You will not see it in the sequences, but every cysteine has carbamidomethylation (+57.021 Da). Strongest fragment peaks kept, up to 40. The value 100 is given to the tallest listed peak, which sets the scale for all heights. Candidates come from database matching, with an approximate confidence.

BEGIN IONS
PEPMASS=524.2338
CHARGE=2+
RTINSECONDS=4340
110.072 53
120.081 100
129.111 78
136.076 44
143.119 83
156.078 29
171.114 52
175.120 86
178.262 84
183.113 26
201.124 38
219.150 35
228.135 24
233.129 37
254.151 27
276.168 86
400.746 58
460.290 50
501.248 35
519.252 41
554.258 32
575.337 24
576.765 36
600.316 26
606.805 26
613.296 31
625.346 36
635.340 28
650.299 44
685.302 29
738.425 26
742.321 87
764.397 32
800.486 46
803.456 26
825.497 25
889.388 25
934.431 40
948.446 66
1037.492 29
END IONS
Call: ASFGMYN(+0.98)TR, probability 0.98
Monoisotopic mass: 1046.4491 Da
Mass error: +3.7 ppm
Intensity explained: 27%
Cleavages seen: 6 of 8
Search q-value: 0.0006
Source protein: Cysteine desulfurase (RHE_CH02249, Q2K807)
Precursor neutral mass: 1046.453 Da
Residues whose order the peaks leave open: A1-S2, Y6-N7
Matched peaks:
120.081,F immonium
136.076,Y immonium
175.120,y1
276.168,y2
554.258,y4
685.302,y5
742.321,y6
889.388,y7

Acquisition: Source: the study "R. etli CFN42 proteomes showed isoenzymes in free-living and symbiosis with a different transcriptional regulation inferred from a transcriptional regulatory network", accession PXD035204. Species: Rhizobium etli CFN 42. Experimental condition: strain: CFN42; material: bacteroids from root nodules; setting: symbiosis with Phaseolus vulgaris; time: 18 days post-inoculation. Cleavage enzyme: trypsin. Recorded with HCD fragmentation (instrument: LTQ).